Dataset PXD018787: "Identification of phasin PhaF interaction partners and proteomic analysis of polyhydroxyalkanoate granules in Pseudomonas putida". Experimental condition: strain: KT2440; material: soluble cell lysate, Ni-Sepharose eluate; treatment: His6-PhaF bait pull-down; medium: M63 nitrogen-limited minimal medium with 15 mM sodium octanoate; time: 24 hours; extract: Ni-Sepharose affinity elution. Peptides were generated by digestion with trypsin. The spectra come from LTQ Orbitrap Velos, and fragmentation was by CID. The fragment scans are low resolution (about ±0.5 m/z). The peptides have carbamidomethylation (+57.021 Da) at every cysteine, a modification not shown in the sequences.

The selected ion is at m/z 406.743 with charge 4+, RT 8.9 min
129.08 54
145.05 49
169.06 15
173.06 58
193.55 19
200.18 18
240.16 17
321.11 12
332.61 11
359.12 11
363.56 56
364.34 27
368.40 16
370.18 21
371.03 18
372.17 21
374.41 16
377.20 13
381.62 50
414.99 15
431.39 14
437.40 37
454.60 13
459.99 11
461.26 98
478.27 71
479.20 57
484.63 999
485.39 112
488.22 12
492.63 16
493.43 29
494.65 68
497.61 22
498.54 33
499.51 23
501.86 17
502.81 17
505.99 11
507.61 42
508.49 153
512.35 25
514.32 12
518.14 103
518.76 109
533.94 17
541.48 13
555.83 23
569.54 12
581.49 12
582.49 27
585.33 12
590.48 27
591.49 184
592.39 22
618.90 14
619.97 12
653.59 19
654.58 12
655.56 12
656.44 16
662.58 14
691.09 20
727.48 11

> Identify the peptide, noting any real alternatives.
TAAAKPAGKTAAAKPAAK
Chance of being right: 99%

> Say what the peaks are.
  129.08 y(1)-H2O
  173.06 b(2)
  461.26 y(15)+++
  484.63 b(11)++ or y(16)+++
  507.61 y(11)++
  508.49 y(17)+++
  555.83 b(13)++
  591.49 y(13)++

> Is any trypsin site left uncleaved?
1 (after K9).

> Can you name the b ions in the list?
b2 and b13.

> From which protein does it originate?
Polyhydroxyalkanoate granule-associated protein GA2 (PP_5007, Q88D21), residues 169 to 186.

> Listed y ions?
y11, y13, y15 and y17.